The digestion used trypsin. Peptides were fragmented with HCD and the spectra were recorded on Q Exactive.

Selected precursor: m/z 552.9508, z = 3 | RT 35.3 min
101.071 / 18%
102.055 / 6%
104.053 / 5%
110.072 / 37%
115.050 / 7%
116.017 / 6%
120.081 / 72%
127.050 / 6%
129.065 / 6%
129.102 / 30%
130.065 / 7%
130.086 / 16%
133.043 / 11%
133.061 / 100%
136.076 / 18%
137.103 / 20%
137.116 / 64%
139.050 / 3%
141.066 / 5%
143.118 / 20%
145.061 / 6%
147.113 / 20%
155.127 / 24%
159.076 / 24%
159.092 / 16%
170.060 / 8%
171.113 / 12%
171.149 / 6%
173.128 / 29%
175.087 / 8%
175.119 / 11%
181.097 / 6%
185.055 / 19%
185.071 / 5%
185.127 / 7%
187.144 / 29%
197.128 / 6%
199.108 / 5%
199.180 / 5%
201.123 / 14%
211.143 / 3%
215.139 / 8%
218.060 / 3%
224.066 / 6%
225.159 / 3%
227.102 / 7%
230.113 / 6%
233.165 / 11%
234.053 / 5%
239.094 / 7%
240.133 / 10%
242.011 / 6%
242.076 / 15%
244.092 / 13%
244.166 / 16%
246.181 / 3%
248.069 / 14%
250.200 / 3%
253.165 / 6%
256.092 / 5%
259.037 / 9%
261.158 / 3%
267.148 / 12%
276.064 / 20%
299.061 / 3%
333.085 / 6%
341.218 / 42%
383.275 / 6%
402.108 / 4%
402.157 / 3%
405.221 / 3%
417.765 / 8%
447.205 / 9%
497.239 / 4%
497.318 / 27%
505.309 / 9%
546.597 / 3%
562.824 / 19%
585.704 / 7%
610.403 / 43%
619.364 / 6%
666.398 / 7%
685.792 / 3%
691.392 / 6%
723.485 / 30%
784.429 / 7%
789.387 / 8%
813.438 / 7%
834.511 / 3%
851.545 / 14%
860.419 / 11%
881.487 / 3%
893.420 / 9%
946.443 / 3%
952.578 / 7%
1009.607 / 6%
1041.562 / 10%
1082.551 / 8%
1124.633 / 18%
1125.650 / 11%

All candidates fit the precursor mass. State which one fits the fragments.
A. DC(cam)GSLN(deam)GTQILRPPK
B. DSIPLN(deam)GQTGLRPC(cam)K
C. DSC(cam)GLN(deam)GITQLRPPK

Choose A, DC(cam)GSLN(deam)GTQILRPPK.

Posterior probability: 0.99
Assigned peaks:
- 101.071: imm(Q)
- 129.102: y1-H2O+
- 130.086: y1-NH3+
- 133.043: imm(C(cam))
- 147.113: y1+
- 171.113: y3++
- 244.166: y2+
- 248.069: a2+
- 276.064: b2+
- 333.085: b3+
- 341.218: y3+
- 383.275: int ILR
- 402.108: b4-H2O+
- 417.765: y7-NH3++
- 497.318: y4+
- 505.309: y9++
- 562.824: y10++
- 610.403: y5+
- 619.364: y11++
- 691.392: y13++
- 723.485: y6+
- 834.511: y7-NH3+
- 851.545: y7+
- 1009.607: y9+
- 1124.633: y10+